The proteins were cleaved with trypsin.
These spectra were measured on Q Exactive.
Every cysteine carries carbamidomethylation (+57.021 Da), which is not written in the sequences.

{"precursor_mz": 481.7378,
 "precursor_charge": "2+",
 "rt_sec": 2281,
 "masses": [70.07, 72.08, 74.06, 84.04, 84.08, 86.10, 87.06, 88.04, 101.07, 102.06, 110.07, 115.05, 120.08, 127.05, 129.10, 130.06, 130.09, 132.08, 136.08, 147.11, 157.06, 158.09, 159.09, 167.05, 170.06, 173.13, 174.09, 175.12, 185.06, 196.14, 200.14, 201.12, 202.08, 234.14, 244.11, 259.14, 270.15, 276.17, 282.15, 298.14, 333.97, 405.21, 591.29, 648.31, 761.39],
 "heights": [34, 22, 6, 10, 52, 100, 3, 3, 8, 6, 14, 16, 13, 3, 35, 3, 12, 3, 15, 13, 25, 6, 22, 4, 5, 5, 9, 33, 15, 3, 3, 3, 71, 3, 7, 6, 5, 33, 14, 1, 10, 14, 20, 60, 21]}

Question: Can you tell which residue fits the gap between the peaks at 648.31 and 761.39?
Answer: The residue mass of leucine or isoleucine (L/I) is 113.08, which matches the gap of 113.08.

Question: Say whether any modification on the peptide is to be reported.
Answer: No modification to report.

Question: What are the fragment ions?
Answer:
175.12  y1 +R
276.17  y2 +T
405.21  y3 +E
591.29  y4 +W
648.31  y5 +G
761.39  y6 +L
202.08  b2 +SN
158.09  y1-17
259.14  y2-17
185.06  b2-17
298.14  b3-17
174.09  a2
244.11  int GW
74.06  Imm-T
84.04  Imm-E-18
86.10  Imm-L/I
87.06  Imm-N
102.06  Imm-E
159.09  Imm-W

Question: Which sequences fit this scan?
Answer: SNLGWETR
Assignment confidence: very high, 99%
Close rivals: none